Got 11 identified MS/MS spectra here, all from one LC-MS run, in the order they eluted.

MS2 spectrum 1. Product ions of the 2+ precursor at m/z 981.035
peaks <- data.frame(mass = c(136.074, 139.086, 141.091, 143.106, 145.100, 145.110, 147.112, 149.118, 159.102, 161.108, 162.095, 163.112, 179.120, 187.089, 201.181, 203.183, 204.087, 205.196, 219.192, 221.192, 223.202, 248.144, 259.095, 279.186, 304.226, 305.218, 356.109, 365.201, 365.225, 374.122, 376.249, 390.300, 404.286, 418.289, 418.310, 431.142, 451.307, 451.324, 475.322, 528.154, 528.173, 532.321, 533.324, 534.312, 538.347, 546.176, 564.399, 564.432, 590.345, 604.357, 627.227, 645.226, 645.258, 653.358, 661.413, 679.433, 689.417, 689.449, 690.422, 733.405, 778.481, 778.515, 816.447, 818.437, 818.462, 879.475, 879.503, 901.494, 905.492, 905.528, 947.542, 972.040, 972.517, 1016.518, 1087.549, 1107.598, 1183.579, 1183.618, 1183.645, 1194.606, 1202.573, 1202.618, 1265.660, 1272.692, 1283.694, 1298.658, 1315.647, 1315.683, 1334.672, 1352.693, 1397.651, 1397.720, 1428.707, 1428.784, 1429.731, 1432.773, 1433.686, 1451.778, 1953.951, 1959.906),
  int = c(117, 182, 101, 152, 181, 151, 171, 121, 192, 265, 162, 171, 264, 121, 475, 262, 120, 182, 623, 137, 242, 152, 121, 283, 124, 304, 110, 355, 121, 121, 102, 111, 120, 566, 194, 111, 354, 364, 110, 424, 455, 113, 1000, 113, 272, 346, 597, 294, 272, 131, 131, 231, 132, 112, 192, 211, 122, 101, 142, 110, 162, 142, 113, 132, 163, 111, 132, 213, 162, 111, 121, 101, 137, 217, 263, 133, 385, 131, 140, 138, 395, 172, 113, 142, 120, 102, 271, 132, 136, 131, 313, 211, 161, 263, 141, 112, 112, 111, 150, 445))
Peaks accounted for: 451.32 [y1 +K[+304.2054]], 564.40 [y2 +L], 679.43 [y3 +D], 418.29 [b1 +[+304.2054]-L], 533.32 [b2 +D], 590.35 [b3 +G], 689.42 [b4 +V], 818.46 [b5 +E], 905.49 [b6 +S], 1183.58 [b8 +YD], 1397.65 [b10 +VD], 661.41 [y3-18], 390.30 [a1], 972.04 [precursor-18^2+], 972.52 [precursor-17^2+], 136.07 [Y immonium]
Proposed peptide: [+304.2054]-LDGVESYDVDLK[+304.2054]
How sure: confident, 99%
Calculated monoisotopic mass: 1960.0614 Da
Species: Arachis hypogaea
Measured neutral mass: 1960.055 Da

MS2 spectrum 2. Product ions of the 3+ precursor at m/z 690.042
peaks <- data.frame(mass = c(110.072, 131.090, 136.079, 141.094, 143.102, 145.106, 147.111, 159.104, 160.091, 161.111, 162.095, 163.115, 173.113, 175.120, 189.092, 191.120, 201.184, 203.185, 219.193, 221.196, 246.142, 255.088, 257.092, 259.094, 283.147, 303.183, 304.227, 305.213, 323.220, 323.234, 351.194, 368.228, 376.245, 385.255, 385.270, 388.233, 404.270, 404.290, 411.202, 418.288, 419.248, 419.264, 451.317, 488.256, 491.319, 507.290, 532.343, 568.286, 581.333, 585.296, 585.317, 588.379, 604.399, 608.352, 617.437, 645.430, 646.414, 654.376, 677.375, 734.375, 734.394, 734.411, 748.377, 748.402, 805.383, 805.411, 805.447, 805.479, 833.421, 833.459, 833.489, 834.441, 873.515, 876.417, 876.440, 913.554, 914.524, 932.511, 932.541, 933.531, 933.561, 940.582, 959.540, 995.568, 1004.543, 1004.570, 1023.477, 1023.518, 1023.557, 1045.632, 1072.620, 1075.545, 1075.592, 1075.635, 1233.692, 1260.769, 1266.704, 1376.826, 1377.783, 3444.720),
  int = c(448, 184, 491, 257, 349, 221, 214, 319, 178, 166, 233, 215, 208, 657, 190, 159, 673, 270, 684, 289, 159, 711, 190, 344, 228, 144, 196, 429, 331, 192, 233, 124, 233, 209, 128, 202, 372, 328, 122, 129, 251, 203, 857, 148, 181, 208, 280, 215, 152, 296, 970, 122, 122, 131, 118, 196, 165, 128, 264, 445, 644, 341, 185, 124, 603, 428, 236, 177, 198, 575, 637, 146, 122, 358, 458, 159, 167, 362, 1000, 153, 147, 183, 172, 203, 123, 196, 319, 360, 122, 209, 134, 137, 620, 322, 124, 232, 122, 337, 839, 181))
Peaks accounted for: 175.12 [y1 +R], 303.18 [y2 +Q], 488.26 [y4 +GQ], 585.32 [y5 +P], 748.38 [y6 +Y], 805.38 [y7 +G], 876.44 [y8 +A], 1023.52 [y9 +F], 404.29 [b1 +[+304.2054]-V], 491.32 [b2 +S], 677.38 [b4 +AD], 734.39 [b5 +G], 833.46 [b6 +V], 932.54 [b7 +V], 1045.63 [b8 +I], 568.29 [y5-17], 914.52 [b7-18], 805.48 [a6], 411.20 [PGQQ internal], 136.08 [Y immonium], 305.21 [cleaved tag]
Proposed peptide: [+304.2054]-VSADGVVIFAGYPGQQR
How sure: confident, 99%
Calculated monoisotopic mass: 2067.1056 Da
Species: Arachis hypogaea
Measured neutral mass: 2067.104 Da

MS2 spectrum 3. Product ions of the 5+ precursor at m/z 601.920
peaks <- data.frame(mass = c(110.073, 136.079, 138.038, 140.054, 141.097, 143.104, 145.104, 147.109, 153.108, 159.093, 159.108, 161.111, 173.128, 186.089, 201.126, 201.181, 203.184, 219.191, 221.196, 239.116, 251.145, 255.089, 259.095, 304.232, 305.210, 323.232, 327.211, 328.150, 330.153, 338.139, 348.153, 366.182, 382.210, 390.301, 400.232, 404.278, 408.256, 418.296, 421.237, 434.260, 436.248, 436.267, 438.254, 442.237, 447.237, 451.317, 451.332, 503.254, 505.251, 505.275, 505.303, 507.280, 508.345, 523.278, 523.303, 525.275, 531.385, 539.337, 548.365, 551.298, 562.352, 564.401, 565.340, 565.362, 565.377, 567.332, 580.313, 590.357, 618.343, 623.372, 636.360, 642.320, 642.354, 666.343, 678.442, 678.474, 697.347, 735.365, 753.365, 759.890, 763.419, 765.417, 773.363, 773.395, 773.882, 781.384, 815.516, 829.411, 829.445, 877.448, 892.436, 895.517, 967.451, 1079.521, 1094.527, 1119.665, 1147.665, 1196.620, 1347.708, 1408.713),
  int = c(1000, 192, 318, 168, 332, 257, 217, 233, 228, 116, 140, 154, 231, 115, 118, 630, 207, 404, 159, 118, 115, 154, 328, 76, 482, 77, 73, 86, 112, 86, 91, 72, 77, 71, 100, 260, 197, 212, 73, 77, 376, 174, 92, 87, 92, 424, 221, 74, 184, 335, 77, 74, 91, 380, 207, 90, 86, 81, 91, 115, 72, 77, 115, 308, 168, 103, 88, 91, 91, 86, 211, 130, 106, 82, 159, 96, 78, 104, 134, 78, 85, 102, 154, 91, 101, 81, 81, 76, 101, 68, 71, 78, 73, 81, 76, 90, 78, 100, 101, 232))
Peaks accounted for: 451.32 [y1 +K[+304.2054]], 565.36 [y2 +N], 678.44 [y3 +L], 815.52 [y4 +H], 408.26 [y4^2+], 1347.71 [y9], 436.25 [b1 +[+304.2054]-M], 523.28 [b2 +S], 636.36 [b3 +L], 765.42 [b4 +E], 967.45 [b6 +SD], 1408.71 [b10], 773.40 [b11^2+ +H], 505.28 [b2-18], 327.21 [GLR internal], 348.15 [FAE internal], 442.24 [DGLR internal], 110.07 [H immonium], 305.21 [cleaved tag]
Proposed peptide: [+304.2054]-MSLESDGLRDHLANFAEHLNK[+304.2054]
How sure: confident, 99%
Calculated monoisotopic mass: 3004.5650 Da
Species: Arachis hypogaea
Measured neutral mass: 3004.564 Da

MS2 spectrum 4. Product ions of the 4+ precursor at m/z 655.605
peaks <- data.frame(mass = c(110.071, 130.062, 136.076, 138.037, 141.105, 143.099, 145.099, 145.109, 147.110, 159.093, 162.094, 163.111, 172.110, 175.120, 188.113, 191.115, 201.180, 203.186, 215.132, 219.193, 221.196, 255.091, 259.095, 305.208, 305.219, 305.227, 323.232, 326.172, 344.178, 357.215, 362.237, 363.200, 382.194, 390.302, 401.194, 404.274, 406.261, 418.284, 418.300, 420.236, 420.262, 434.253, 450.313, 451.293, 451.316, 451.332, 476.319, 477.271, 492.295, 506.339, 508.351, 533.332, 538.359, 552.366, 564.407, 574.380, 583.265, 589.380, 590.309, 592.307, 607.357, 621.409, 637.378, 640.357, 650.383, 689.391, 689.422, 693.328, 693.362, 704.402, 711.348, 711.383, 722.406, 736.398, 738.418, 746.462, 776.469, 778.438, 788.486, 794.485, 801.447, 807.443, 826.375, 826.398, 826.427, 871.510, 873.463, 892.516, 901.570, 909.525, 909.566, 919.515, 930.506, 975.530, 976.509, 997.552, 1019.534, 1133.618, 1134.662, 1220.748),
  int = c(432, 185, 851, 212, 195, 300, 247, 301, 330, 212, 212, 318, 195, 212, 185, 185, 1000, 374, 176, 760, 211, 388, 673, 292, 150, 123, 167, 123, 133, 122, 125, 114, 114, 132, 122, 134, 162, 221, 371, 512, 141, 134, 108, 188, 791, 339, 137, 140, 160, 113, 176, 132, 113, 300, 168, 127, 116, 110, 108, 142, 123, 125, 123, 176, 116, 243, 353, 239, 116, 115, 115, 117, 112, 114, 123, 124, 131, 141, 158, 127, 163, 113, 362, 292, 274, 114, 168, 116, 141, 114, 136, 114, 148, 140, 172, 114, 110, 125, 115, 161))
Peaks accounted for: 175.12 [y1 +R], 640.36 [y5], 909.53 [y8 +AVV], 1133.62 [y10 +HS], 418.30 [b1 +[+304.2054]-L], 574.38 [b3 +VG], 689.42 [b4 +D], 788.49 [b5 +V], 901.57 [b6 +L], 722.41 [y6-17], 892.52 [y8-17], 390.30 [a1], 110.07 [H immonium], 136.08 [Y immonium]
Proposed peptide: [+304.2054]-LVGDVLYYGDSHSAVVQLHSR
How sure: probable, 90%
Calculated monoisotopic mass: 2618.3760 Da
Measured neutral mass: 2618.391 Da

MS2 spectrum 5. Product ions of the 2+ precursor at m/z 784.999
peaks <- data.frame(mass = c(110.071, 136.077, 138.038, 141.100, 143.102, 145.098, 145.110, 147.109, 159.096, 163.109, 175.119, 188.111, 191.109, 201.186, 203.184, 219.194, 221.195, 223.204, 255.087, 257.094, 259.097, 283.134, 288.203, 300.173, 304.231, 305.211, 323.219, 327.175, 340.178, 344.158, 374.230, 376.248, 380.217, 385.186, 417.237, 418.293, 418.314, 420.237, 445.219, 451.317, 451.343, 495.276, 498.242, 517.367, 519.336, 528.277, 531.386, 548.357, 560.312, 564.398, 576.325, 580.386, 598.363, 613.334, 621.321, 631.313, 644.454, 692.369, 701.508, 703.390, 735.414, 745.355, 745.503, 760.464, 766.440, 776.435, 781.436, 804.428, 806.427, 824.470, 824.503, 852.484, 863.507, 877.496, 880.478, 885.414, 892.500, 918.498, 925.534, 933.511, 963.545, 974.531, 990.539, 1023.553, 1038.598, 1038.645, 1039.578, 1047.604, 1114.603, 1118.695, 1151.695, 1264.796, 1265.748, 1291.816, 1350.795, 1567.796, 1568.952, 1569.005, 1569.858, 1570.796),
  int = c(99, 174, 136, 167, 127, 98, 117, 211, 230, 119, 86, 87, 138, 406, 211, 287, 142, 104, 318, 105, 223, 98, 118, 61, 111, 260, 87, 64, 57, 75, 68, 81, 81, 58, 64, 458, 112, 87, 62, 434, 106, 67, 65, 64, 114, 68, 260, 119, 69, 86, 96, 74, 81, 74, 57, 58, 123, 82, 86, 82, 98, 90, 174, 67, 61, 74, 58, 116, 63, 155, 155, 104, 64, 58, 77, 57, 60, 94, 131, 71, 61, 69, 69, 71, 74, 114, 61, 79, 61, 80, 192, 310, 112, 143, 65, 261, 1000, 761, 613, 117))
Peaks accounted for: 451.32 [y1 +K[+304.2054]], 824.47 [y4 +PFE], 925.53 [y5 +T], 1038.60 [y6 +L], 1151.70 [y7 +I], 418.29 [b1 +[+304.2054]-L], 531.39 [b2 +I], 644.45 [b3 +L], 745.50 [b4 +T], 1118.70 [b7 +PFE], 305.21 [cleaved tag]
Proposed peptide: [+304.2054]-LILTPFEK[+304.2054]
How sure: probable, 90%
Calculated monoisotopic mass: 1567.9799 Da
Measured neutral mass: 1567.983 Da

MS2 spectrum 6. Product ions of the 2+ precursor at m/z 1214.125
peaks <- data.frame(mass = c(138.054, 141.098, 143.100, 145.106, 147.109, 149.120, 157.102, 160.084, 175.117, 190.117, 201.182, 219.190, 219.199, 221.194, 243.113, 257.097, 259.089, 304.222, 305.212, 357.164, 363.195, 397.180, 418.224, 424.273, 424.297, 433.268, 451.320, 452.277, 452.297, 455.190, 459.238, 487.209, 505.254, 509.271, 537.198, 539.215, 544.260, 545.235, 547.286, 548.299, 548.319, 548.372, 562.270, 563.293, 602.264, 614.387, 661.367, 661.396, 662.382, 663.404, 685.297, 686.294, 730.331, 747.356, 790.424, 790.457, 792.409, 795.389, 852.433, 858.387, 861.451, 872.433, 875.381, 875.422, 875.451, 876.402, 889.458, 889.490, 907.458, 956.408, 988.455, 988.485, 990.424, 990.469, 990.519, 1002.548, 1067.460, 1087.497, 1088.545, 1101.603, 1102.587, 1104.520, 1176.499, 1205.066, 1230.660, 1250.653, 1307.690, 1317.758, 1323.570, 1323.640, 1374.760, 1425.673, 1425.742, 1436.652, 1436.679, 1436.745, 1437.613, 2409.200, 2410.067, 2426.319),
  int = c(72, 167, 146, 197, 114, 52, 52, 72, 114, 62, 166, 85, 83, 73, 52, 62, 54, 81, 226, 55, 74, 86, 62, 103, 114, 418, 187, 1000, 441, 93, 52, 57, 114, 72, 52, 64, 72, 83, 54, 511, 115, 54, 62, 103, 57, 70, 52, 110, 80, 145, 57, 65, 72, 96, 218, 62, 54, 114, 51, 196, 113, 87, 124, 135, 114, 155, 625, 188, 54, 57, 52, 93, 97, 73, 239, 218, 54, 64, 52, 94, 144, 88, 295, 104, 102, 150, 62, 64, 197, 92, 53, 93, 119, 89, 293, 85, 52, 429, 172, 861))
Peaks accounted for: 175.12 [y1 +R], 563.29 [y5], 792.41 [y8 +GAT], 889.46 [y9 +P], 1002.55 [y10 +I], 1101.60 [y11 +V], 1230.66 [y12 +E], 988.49 [y20^2+], 452.28 [b1 +[+304.2054]-F], 1425.67 [b11], 459.24 [y4-17], 872.43 [y9-17], 305.21 [cleaved tag]
Proposed peptide: [+304.2054]-FPGANDFGSEVIPGATSIGMR
How sure: probable, 90%
Calculated monoisotopic mass: 2426.2207 Da
Measured neutral mass: 2426.235 Da
Probable second peptide in the scan: [+304.2054]-QDIEAELFGEDQNQSWGR [z=2] - 505.25 [y4], 548.30 [b2], 747.36 [y6], 790.42 [b4], 1176.50 [y10], 1250.65 [b8], 1323.57 [y11], 1436.65 [y12]

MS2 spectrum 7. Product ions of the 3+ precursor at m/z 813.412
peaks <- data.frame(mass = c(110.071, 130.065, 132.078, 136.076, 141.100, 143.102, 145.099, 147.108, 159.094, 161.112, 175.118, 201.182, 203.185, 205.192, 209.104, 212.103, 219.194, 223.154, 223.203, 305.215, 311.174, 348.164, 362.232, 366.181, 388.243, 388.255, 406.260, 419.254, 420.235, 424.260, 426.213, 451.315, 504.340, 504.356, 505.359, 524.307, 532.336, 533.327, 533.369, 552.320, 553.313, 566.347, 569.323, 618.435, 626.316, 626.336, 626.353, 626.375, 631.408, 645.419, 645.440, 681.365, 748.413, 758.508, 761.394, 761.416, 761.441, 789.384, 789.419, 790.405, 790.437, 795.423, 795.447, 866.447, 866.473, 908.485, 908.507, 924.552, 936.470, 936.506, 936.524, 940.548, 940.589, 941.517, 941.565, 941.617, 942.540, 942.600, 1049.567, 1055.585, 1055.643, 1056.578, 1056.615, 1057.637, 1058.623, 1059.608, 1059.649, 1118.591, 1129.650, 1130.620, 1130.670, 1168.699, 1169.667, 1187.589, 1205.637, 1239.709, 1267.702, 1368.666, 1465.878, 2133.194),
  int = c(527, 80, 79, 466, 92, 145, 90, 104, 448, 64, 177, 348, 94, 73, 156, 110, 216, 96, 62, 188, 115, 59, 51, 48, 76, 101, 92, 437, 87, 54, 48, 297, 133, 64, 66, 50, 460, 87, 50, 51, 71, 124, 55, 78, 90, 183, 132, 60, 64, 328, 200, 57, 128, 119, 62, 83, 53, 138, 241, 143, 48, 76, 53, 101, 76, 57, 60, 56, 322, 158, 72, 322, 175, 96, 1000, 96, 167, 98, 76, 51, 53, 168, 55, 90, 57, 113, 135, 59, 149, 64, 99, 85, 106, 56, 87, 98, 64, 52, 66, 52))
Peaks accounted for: 451.32 [y1 +K[+304.2054]], 566.35 [y2 +D], 681.37 [y3 +D], 795.42 [y4 +N], 866.45 [y5 +A], 406.26 [b1 +[+304.2054]-T], 569.32 [b2 +Y], 626.35 [b3 +G], 789.42 [b4 +Y], 936.47 [b5 +F], 1049.57 [b6 +L], 1118.59 [b7-18], 1205.64 [b8-18], 1368.67 [b9-18], 761.42 [a4], 908.49 [a5], 136.08 [Y immonium], 159.09 [W immonium], 305.22 [cleaved tag]
Proposed peptide: [+304.2054]-TYGYFLSSYWANDDK[+304.2054]
How sure: confident, 99%
Calculated monoisotopic mass: 2437.2052 Da
Measured neutral mass: 2437.214 Da
Probable second peptide in the scan: [+304.2054]-NLILQGDAHIDPNVLQLTR [z=3] - 175.12 [y1], 532.34 [b2], 645.42 [b3], 758.51 [b4], 1055.59 [y9], 1129.65 [b8]

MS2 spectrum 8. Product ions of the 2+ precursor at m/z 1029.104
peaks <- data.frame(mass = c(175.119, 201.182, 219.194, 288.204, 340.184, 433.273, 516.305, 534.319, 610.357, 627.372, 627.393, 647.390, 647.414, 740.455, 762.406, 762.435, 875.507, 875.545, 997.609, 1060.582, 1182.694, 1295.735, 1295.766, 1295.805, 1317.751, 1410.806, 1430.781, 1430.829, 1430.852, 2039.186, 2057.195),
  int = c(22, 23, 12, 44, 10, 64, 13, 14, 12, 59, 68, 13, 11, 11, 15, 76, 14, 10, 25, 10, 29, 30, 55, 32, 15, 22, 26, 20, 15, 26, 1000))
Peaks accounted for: 175.12 [y1 +R], 288.20 [y2 +I], 627.37 [y5 +PLE], 740.46 [y6 +I], 997.61 [y9 +SGL], 1182.69 [y11 +GQ], 1295.77 [y12 +L], 1410.81 [y13 +D], 433.27 [b1 +[+304.2054]-Q], 534.32 [b2 +T], 647.41 [b3 +L], 762.44 [b4 +D], 875.51 [b5 +L], 1060.58 [b7 +GQ], 1317.75 [b10 +SGL], 1430.83 [b11 +I], 610.36 [y5-17], 516.31 [b2-18], 2057.20 [precursor]
Proposed peptide: [+304.2054]-QTLDLGQSGLIPLEIR
How sure: confident, 99%
Calculated monoisotopic mass: 2056.1835 Da
Measured neutral mass: 2056.193 Da

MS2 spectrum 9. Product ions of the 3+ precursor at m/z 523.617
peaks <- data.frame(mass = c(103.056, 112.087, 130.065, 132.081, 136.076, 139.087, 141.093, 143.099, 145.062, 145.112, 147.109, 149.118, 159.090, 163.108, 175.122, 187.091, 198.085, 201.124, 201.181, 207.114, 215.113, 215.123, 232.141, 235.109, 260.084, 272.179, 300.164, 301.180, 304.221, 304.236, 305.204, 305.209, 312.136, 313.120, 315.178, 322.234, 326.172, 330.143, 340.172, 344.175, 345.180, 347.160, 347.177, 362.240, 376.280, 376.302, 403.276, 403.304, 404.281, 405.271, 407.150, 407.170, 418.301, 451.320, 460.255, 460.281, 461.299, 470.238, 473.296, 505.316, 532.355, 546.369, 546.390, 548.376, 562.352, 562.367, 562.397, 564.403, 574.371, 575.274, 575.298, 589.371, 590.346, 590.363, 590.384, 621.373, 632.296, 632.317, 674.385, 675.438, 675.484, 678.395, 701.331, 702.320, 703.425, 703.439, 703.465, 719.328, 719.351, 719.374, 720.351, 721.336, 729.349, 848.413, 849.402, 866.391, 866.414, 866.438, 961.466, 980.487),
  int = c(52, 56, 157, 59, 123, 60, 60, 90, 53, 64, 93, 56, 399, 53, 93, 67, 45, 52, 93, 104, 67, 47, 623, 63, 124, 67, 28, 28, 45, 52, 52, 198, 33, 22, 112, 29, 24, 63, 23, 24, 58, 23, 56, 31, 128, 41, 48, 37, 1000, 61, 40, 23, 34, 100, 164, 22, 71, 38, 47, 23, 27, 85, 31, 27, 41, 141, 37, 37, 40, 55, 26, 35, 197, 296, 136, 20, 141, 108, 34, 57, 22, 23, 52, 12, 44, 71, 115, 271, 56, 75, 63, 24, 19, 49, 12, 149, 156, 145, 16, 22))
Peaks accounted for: 175.12 [y1 +R], 232.14 [y2 +G], 460.26 [y4 +ID], 575.27 [y5 +D], 632.30 [y6 +G], 719.33 [y7 +S], 866.39 [y8 +F], 404.28 [b1 +[+304.2054]-V], 590.36 [b2 +W], 703.44 [b3 +I], 215.11 [y2-17], 330.14 [y3-17], 701.33 [y7-18], 961.47 [y9-18], 376.28 [a1], 562.37 [a2], 675.44 [a3], 145.06 [SG internal], 207.11 [FS-28 internal], 235.11 [FS internal], 260.08 [SGD internal], 112.09 [R-17 immonium], 159.09 [W immonium], 305.21 [cleaved tag]
Proposed peptide: [+304.2054]-VWIFSGDIDGR
How sure: confident, 99%
Calculated monoisotopic mass: 1567.8301 Da
Measured neutral mass: 1567.829 Da

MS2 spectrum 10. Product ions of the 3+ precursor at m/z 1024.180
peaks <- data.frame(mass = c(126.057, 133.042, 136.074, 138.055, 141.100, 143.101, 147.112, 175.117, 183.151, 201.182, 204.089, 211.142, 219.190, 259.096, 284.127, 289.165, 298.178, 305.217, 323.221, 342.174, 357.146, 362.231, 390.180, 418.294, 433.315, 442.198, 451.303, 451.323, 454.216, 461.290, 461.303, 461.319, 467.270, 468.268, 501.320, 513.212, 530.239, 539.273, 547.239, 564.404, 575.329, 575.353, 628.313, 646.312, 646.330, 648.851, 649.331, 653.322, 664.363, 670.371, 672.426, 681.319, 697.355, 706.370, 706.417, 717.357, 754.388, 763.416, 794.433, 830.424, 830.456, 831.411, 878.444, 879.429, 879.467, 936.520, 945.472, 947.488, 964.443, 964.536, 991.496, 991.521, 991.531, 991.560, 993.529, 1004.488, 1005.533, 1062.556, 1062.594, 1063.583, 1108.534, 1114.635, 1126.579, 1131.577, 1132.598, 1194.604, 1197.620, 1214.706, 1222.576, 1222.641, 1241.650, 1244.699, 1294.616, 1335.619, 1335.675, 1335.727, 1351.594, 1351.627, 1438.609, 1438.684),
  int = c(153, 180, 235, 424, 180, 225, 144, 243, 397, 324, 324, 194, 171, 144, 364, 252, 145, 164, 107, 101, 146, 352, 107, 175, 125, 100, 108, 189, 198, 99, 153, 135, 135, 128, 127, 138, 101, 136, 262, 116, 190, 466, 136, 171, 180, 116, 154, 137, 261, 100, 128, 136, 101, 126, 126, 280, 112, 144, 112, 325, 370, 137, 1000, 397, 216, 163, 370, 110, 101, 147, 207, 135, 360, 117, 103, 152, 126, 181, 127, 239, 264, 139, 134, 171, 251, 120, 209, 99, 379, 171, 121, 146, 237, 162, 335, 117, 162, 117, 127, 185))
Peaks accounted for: 175.12 [y1 +R], 289.17 [y2 +N], 547.24 [y4 +EE], 646.31 [y5 +V], 717.36 [y6 +A], 830.42 [y7 +L], 945.47 [y8 +D], 1108.53 [y9 +Y], 1294.62 [y10 +W], 1351.63 [y11 +G], 1438.68 [y12 +S], 362.23 [b1 +[+304.2054]-G], 461.30 [b2 +V], 575.35 [b3 +N], 763.42 [b5 +MG], 878.44 [b6 +D], 991.52 [b7 +L], 1062.56 [b8 +A], 1222.58 [b9 +C[+57.0215]], 1335.68 [b10 +L], 628.31 [y5-18], 433.32 [a2], 298.18 [PIS internal], 133.04 [C(cam) immonium], 136.07 [Y immonium]
Proposed peptide: [+304.2054]-GVNMGDLAC[+57.0215]LPISSGWYDLAVEENR
How sure: probable, 90%
Calculated monoisotopic mass: 3069.4843 Da
Species: Arachis hypogaea
Measured neutral mass: 3069.518 Da

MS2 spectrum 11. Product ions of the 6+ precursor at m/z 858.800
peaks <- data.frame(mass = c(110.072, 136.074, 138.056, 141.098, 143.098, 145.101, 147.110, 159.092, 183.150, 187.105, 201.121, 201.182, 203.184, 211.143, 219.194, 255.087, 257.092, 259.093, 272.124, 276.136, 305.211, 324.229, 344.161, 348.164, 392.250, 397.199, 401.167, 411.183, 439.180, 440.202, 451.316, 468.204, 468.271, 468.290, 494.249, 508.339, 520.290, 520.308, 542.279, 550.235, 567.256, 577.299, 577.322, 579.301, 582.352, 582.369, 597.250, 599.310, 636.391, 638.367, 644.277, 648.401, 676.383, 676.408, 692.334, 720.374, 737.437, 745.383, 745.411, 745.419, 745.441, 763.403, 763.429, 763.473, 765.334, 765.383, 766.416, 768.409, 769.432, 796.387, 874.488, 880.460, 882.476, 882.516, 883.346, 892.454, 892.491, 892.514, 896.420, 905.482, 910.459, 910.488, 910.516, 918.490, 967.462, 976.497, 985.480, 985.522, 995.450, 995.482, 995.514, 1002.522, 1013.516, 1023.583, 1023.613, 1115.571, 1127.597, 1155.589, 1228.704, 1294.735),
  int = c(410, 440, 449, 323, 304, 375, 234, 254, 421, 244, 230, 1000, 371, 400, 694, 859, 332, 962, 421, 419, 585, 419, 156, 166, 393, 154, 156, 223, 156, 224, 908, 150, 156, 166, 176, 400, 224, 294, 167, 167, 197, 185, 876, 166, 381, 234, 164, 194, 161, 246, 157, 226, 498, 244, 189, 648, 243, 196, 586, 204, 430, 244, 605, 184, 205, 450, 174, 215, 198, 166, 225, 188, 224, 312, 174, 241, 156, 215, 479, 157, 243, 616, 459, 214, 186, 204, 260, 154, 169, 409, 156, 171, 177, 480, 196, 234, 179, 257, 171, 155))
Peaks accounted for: 451.32 [y1 +K[+304.2054]], 508.34 [y2 +G], 1002.52 [y6], 1228.70 [y8 +II], 392.25 [b1 +[+304.2054]-S], 520.31 [b2 +Q], 577.32 [b3 +G], 676.38 [b4 +V], 763.43 [b5 +S], 910.49 [b6 +F], 1023.58 [b7 +L], 720.37 [y4-17], 874.49 [y13-18^2+], 745.41 [b5-18], 892.49 [b6-18], 648.40 [a4], 272.12 [VGD internal], 276.14 [GAF internal], 324.23 [PLI internal], 401.17 [GDVE internal], 110.07 [H immonium], 136.07 [Y immonium], 305.21 [cleaved tag]
Proposed peptide: [+304.2054]-SQGVSFLVGDVEASQGAFQYFGLK[+304.2054]EEDVPLIIIQHNDGK[+304.2054]
How sure: probable, 90%
Calculated monoisotopic mass: 5146.7383 Da
Species: Arachis hypogaea
Measured neutral mass: 5146.756 Da

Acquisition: In terms of species, the sample is from Arachis hypogaea. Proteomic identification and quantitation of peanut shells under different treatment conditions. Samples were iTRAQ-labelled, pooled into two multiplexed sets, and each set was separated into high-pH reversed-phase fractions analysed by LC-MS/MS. The sample: run type: fraction series; material: shell; extract: high-pH reversed-phase peptide fraction; itraq channels: mixed treatment conditions. The protease used was trypsin. The instrument used was TripleTOF 5600.